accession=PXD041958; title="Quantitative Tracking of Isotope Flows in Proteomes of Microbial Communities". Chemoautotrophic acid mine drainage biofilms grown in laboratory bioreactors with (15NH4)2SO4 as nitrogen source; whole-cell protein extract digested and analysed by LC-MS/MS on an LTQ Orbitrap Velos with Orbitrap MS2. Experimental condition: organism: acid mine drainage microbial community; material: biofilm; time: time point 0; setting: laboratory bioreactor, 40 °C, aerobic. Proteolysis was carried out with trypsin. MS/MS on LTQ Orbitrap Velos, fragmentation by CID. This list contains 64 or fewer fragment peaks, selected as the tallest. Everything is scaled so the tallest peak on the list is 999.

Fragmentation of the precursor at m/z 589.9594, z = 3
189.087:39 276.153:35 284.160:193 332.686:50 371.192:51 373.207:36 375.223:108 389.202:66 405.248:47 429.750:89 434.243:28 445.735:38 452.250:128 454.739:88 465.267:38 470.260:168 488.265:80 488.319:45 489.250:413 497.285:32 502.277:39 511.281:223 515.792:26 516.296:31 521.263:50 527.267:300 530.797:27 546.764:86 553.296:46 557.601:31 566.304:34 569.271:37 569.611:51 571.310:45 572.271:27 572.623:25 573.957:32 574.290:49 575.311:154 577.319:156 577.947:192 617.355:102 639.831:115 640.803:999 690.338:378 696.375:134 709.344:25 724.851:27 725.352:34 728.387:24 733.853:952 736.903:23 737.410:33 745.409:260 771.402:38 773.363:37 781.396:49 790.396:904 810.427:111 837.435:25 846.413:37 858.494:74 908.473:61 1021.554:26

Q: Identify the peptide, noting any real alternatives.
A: STLSVTSDTPDFWRR - 0.99

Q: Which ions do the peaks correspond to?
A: y4^2 = 332.686, y7^2 = 489.250, y8^2 = 546.764, y10^2 = 640.803, y11^2 = 690.338, y12^2 = 733.853, y13^2 = 790.396, y13^3 = 527.267, b2 = 189.087, b4 = 389.202, y12-H2O^2 = 724.851, y13-H2O^2 = 781.396, b3-H2O = 284.160, b4-H2O = 371.192, b5-H2O = 470.260, b6-H2O = 571.310, b8-H2O = 773.363, y12-H2O^2 iso1 = 725.352